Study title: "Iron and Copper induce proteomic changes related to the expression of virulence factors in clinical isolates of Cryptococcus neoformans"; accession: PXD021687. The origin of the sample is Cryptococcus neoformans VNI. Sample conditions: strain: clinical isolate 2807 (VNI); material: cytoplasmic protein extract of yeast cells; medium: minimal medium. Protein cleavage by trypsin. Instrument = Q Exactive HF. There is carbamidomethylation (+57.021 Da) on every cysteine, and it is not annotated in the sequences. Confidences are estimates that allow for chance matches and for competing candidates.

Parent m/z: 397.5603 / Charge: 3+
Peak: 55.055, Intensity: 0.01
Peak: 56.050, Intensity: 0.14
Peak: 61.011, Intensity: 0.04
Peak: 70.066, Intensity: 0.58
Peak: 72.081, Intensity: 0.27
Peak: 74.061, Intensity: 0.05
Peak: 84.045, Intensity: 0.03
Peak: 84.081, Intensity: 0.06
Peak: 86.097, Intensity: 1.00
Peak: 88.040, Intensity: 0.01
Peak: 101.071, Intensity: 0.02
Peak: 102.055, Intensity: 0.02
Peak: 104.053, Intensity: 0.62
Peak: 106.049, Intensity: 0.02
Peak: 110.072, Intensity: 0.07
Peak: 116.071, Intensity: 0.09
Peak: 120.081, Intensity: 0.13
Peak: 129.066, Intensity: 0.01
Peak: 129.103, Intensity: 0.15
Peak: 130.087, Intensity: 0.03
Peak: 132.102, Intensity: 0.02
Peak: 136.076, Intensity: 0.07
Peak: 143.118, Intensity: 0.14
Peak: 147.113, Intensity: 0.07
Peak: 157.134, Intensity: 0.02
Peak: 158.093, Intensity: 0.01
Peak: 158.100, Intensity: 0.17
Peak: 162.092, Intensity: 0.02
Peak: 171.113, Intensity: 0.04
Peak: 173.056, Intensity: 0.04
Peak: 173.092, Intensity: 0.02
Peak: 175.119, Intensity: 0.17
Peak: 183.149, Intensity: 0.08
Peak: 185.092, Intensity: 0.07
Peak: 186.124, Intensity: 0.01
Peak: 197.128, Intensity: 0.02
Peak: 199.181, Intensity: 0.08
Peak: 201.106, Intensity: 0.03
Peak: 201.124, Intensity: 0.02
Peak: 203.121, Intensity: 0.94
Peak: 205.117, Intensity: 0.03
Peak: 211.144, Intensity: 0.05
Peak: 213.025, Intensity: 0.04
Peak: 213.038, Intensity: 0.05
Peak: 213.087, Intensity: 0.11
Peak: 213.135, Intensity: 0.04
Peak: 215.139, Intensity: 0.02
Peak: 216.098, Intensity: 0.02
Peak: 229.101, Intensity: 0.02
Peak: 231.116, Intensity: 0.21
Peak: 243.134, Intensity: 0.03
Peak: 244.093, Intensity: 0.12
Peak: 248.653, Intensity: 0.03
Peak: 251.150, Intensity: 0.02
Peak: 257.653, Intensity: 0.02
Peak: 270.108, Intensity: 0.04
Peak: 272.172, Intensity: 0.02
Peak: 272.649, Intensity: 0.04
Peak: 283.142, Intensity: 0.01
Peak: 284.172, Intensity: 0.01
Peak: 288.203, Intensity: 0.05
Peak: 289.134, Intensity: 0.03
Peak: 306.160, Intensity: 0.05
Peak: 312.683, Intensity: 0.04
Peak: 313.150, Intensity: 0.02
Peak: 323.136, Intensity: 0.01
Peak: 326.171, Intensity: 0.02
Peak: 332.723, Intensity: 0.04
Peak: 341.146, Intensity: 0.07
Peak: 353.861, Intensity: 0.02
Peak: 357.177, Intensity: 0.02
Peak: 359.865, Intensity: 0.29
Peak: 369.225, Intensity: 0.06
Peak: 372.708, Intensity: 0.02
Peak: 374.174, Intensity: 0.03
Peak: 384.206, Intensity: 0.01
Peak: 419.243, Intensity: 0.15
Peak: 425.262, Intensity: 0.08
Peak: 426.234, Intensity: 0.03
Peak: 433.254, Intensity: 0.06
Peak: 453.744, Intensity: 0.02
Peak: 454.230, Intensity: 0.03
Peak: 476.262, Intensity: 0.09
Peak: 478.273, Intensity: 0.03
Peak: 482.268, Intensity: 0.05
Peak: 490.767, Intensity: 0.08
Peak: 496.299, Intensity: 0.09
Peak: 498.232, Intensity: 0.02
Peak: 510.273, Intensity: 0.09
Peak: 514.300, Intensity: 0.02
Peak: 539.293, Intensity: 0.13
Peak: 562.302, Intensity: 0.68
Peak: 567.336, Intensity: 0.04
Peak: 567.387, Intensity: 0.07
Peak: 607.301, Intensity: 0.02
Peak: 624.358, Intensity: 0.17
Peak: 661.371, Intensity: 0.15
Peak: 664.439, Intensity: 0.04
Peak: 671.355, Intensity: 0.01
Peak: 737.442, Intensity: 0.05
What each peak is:
y1 175.119
y2 288.203
y3 425.262
y3²⁺ 213.135
y4 496.299
y4²⁺ 248.653
y5 567.336
y5²⁺ 284.172
y6 624.358
y6²⁺ 312.683
y7 737.442
y7²⁺ 369.225
y9²⁺ 433.254
y10²⁺ 490.767
y11²⁺ 539.293
y11³⁺ 359.865
b2 211.144
b3 326.171
b5 454.230
y1-NH3 158.093
a2 183.149
a5 426.234
int DGA 244.093
int PDG 270.108
int PDGA 341.146
int DGAL 357.177
imm(P) 70.066
imm(L/I) 86.097
imm(D) 88.040
imm(H) 110.072
ID: LPDGALGAAHIR
Estimated confidence: 0.99
Monoisotopic mass: 1189.6568 Da | Bonds covered: 10 of 11 | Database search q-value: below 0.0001 | Source protein: Peroxidase (CNAG_02147, J9VN42) | Protein positions: 138-149 | Observed mass: 1189.659 Da | Order taken from the database: G4-A5